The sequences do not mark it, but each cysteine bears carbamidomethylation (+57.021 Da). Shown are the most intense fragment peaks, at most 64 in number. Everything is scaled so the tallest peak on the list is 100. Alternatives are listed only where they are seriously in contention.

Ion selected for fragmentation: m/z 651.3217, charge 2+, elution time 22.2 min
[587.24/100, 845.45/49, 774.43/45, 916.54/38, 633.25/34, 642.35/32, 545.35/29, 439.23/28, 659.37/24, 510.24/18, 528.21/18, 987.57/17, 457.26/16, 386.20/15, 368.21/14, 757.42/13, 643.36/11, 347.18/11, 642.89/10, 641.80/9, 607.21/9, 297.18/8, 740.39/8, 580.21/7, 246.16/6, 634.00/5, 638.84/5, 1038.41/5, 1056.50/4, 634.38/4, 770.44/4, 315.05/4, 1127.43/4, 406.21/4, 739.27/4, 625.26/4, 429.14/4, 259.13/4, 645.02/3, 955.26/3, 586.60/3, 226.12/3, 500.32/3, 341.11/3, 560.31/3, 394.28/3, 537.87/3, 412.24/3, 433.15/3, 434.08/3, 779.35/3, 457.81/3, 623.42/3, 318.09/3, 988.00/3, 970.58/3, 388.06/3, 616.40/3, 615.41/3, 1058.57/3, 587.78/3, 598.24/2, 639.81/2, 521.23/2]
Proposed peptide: AATAAAADNPTTAR (very high)
Molecular formula: C52H88N18O21; Calculated monoisotopic mass: 1300.6371 Da; Mass error: -6.4 ppm; Matched intensity: 60%; Bonds covered: 10 of 13; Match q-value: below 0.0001; Protein match: Coatomer subunit gamma (AB1Y20_008390, A0AB34IQC3); Taxon: Prymnesium parvum; Precursor neutral mass: 1300.629 Da; Residues the ladder does not order: A1-T3, P10-T11
Fragment ions:
246.16 y2 +AR
347.18 y3 +T
545.35 y5 +PT
659.37 y6 +N
774.43 y7 +D
845.45 y8 +A
916.54 y9 +A
987.57 y10 +A
1058.57 y11 +A
315.05 b4
386.20 b5 +A
457.26 b6 +A
528.21 b7 +A
757.42 b9 +DN
1056.50 b12 +PTT
1127.43 b13 +A
970.58 y10-17
226.12 b3-18
297.18 b4-18
368.21 b5-18
439.23 b6-18
510.24 b7-18
625.26 b8-18
739.27 b9-18
740.39 b9-17
500.32 a7
642.35 p-18^2+

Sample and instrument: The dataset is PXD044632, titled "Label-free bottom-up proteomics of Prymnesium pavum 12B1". Taxon: Prymnesium parvum. The sample: strain: 12B1; material: lyophilized cell pellet; extract: tryptic peptides (urea/SDS lysate). Proteins were cut into peptides with trypsin. For these measurements the instrument was Orbitrap Fusion and fragmentation was done by CID. Expect fragment mass errors of up to 0.5 m/z.